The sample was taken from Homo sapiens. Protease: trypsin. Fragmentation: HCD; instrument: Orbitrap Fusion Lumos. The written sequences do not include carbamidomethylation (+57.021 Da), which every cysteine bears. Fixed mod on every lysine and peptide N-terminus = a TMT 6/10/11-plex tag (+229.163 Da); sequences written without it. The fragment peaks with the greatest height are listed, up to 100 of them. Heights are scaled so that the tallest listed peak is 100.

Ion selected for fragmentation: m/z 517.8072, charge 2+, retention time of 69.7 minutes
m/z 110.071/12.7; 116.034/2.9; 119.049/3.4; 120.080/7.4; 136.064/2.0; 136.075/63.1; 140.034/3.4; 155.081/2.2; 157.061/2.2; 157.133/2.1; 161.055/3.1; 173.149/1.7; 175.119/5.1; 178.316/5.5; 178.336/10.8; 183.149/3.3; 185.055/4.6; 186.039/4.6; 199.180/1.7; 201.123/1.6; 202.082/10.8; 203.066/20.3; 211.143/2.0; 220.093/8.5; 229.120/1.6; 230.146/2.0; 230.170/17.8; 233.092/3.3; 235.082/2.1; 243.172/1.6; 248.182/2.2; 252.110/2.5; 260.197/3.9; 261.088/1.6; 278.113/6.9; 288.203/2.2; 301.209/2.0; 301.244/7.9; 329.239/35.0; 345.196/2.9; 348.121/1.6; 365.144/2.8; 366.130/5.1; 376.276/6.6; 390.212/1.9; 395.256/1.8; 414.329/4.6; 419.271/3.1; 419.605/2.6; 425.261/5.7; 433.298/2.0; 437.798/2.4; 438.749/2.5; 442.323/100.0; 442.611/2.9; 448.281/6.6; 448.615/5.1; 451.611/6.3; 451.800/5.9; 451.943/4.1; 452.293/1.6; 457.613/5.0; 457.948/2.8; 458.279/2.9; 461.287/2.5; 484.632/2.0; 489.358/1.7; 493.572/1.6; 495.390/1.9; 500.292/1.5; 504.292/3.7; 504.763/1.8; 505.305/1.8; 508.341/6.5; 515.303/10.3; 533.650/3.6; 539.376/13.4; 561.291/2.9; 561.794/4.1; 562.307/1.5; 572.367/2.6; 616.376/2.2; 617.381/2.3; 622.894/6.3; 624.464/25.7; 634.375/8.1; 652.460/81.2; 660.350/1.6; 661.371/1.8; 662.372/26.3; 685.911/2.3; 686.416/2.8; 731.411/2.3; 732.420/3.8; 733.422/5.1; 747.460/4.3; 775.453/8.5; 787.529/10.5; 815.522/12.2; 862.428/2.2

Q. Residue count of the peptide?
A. Residue count: 7.

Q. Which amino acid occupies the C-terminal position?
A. Serine (S)

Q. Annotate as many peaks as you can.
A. y2 +NS (220.093), b1 +V (329.239), b2 +I (442.323), b3 +P (539.376), b4 +L (652.460), b5 +Y (815.522), y2-H2O (202.082), y2-NH3 (203.066), y3-H2O (365.144), y3-NH3 (366.130), a1 (301.244), a2 (414.329), a4 (624.464), a5 (787.529), int(IP-CO) (183.149), int(IP) (211.143), int(YN) (278.113), imm Y (136.075), intact tag (230.170)

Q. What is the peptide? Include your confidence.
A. VIPLYNS
Estimated confidence: 0.85

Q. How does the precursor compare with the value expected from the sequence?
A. Theory gives m/z 517.8078; the error is then -1.2 ppm.